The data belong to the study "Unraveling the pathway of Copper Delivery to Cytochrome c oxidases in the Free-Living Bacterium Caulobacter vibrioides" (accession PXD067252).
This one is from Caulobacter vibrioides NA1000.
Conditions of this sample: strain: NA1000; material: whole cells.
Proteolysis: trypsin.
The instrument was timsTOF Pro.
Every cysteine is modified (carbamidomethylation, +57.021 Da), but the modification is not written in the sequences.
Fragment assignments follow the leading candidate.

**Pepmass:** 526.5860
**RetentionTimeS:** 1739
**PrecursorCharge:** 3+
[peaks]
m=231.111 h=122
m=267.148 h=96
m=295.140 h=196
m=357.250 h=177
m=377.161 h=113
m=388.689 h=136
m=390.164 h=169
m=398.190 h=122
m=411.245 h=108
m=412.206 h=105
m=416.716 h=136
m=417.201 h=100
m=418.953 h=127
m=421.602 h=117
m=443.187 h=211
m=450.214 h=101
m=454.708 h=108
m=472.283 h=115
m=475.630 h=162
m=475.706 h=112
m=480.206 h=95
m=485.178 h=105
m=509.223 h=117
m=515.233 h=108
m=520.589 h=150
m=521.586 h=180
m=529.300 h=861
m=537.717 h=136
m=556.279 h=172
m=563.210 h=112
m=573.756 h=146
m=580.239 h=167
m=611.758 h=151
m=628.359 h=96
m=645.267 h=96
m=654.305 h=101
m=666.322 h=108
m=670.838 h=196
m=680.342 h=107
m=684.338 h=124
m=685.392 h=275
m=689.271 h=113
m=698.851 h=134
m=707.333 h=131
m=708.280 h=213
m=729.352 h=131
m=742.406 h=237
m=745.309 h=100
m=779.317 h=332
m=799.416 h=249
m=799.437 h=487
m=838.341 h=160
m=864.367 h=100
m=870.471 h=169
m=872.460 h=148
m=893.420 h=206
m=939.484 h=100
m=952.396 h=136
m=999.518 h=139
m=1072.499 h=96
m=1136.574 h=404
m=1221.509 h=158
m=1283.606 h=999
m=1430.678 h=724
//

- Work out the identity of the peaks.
  * 357.250 = y3 +LPK
* 472.283 = y4 +D
* 529.300 = y5 +G
* 628.359 = y6 +V
* 685.392 = y7 +G
* 742.406 = y8 +G
* 799.437 = y9 +G
* 870.471 = y10 +A
* 999.518 = y11 +E
* 1136.574 = y12 +H
* 1283.606 = y13 +M(ox)
* 1430.678 = y14 +F
* 295.140 = b2 +FF
* 708.280 = b5 +M(ox)HE
* 779.317 = b6 +A
* 390.164 = b6++
* 1221.509 = b12
* 707.333 = y14-NH3++
* 267.148 = a2
* 520.589 = parent-H2O+++

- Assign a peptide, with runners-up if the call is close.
  FFM(ox)HEAGGGVGDLPK
Confidence: 99%

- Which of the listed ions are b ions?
  b2, b5, b6 and b12.

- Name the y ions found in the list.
  y3, y4, y5, y6, y7, y8, y9, y10, y11, y12, y13 and y14.

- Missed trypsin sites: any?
  Count: 0.

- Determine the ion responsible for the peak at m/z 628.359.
  m/z: 628.359 | Ion: y6 | Description: the last 6 residues (VGDLPK), charge 1+